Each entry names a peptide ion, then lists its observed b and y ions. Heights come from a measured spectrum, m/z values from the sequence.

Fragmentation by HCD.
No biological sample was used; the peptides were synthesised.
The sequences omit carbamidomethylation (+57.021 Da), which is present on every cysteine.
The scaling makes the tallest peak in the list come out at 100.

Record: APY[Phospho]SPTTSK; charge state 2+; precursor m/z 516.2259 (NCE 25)
    147.113 | 6 (y1)
    169.097 | 3 (b2)
    234.145 | 6 (y2)
    412.127 | 3 (b3)
    480.707 | 100 (y8++)
    499.159 | 2 (b4)
    533.293 | 3 (y5)
    620.325 | 5 (y6)
    863.355 | 16 (y7)
    960.407 | 4 (y8)

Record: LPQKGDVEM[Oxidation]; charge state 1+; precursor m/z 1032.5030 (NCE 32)
    211.144 | 33 (b2)
    295.096 | 7 (y2)
    339.203 | 34 (b3)
    467.298 | 60 (b4)
    524.319 | 35 (b5)
    639.346 | 81 (b6)
    694.308 | 70 (y6)
    738.414 | 100 (b7)
    867.457 | 75 (b8)
    919.419 | 62 (y8)

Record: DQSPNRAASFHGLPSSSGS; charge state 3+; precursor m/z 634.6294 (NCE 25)
    106.050 | 33 (y1)
    163.071 | 43 (y2)
    244.093 | 19 (b2)
    250.103 | 10 (y3)
    331.125 | 6 (b3)
    337.135 | 4 (y4)
    420.702 | 2 (b8++)
    424.167 | 1 (y5)
    464.218 | 1 (b9++)
    521.220 | 18 (y6)
    606.281 | 14 (b11++)
    691.326 | 100 (y8)
    739.860 | 7 (b14++)
    769.359 | 3 (b7)
    783.376 | 29 (b15++)
    786.382 | 7 (y16++)
    826.892 | 35 (b16++)
    829.898 | 12 (y17++)
    870.408 | 42 (b17++)
    898.919 | 48 (b18++)
    927.428 | 2 (b9)
    1074.496 | 5 (b10)
    1211.555 | 2 (b11)
    1381.661 | 2 (b13)

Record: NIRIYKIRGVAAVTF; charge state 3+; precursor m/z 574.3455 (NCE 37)
    166.086 | 97 (y1)
    228.134 | 5 (b2)
    267.134 | 44 (y2)
    384.235 | 6 (b3)
    529.335 | 6 (b8++)
    607.380 | 5 (b10++)
    642.899 | 23 (b11++)
    660.383 | 3 (b5)
    678.417 | 100 (b12++)
    727.951 | 47 (b13++)
    747.451 | 2 (y13++)
    778.475 | 9 (b14++)
    788.478 | 2 (b6)

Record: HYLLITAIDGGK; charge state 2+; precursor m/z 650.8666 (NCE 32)
    147.113 | 8 (y1)
    204.134 | 8 (y2)
    261.156 | 37 (y3)
    301.130 | 100 (b2)
    376.183 | 28 (y4)
    414.214 | 27 (b3)
    489.267 | 15 (y5)
    527.298 | 24 (b4)
    560.304 | 18 (y6)
    640.382 | 10 (b5)
    661.352 | 34 (y7)
    741.429 | 4 (b6)
    774.436 | 30 (y8)
    812.466 | 8 (b7)
    887.520 | 37 (y9)
    925.551 | 3 (b8)
    1000.604 | 74 (y10)
    1040.578 | 3 (b9)
    1163.667 | 38 (y11)

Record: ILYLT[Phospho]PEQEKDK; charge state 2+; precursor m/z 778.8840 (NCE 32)
    147.113 | 7 (y1)
    227.175 | 58 (b2)
    262.140 | 13 (y2)
    390.239 | 33 (b3)
    437.219 | 4 (y7++)
    519.277 | 6 (y4)
    647.336 | 9 (y5)
    665.800 | 19 (y10++)
    722.342 | 9 (y11++)
    776.378 | 5 (y6)
    873.431 | 100 (y7)
    1054.445 | 6 (y8)
    1167.533 | 12 (b9)
    1330.593 | 15 (y10)

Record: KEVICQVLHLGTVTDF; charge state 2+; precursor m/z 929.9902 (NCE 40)
    166.086 | 64 (y1)
    258.145 | 77 (b2)
    281.113 | 27 (y2)
    357.213 | 100 (b3)
    470.297 | 23 (b4)
    554.303 | 32 (b9++)
    752.383 | 18 (y7)
    758.387 | 32 (b6)
    857.455 | 45 (b7)
    889.441 | 36 (y8)
    970.539 | 50 (b8)

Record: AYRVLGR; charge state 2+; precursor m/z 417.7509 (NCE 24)
    175.119 | 68 (y1)
    232.140 | 31 (y2)
    235.108 | 33 (b2)
    300.701 | 21 (y5++)
    345.224 | 36 (y3)
    382.232 | 13 (y6++)
    391.209 | 43 (b3)
    444.293 | 100 (y4)
    490.277 | 13 (b4)
    603.361 | 42 (b5)
    660.383 | 52 (b6)

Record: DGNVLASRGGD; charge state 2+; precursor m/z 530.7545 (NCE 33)
    134.045 | 2 (y1)
    173.056 | 7 (b2)
    287.099 | 60 (b3)
    386.167 | 19 (b4)
    404.189 | 4 (y4)
    491.221 | 23 (y5)
    499.251 | 3 (b5)
    562.258 | 80 (y6)
    570.288 | 1 (b6)
    675.342 | 100 (y7)
    774.410 | 15 (y8)
    813.421 | 2 (b8)
    888.453 | 1 (y9)

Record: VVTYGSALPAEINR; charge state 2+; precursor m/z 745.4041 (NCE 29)
    175.119 | 3 (y1)
    199.144 | 30 (b2)
    289.162 | 4 (y2)
    300.192 | 22 (b3)
    402.246 | 6 (y3)
    520.277 | 2 (b5)
    531.289 | 2 (y4)
    595.812 | 1 (y11++)
    602.326 | 2 (y5)
    607.309 | 1 (b6)
    646.336 | 2 (y12++)
    678.346 | 4 (b7)
    699.378 | 100 (y6)
    791.430 | 2 (b8)
    812.462 | 23 (y7)
    883.500 | 15 (y8)
    970.532 | 14 (y9)
    1027.553 | 40 (y10)
    1190.616 | 14 (y11)
    1291.664 | 15 (y12)

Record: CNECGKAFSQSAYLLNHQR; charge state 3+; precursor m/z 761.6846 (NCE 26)
    175.119 | 18 (y1)
    220.622 | 3 (y3++)
    275.081 | 41 (b2)
    277.643 | 4 (y4++)
    303.178 | 27 (y2)
    334.185 | 13 (y5++)
    390.727 | 24 (y6++)
    404.123 | 38 (b3)
    440.236 | 31 (y3)
    472.259 | 37 (y7++)
    507.778 | 15 (y8++)
    527.708 | 4 (b9++)
    551.294 | 22 (y9++)
    554.279 | 86 (y4)
    564.154 | 17 (b4)
    591.737 | 11 (b10++)
    615.323 | 12 (y10++)
    635.253 | 28 (b11++)
    658.839 | 20 (y11++)
    667.363 | 100 (y5)
    670.772 | 31 (b12++)
    732.373 | 16 (y12++)
    749.271 | 12 (b6)
    752.303 | 58 (b13++)
    767.892 | 58 (y13++)
    780.448 | 73 (y6)
    808.845 | 24 (b14++)
    820.308 | 14 (b7)
    860.450 | 55 (y15++)
    940.465 | 67 (y16++)
    943.511 | 95 (y7)
    967.376 | 16 (b8)
    990.938 | 22 (b17++)
    1004.987 | 44 (y17++)
    1014.548 | 28 (y8)
    1054.968 | 16 (b18++)
    1101.580 | 31 (y9)
    1340.536 | 11 (b12)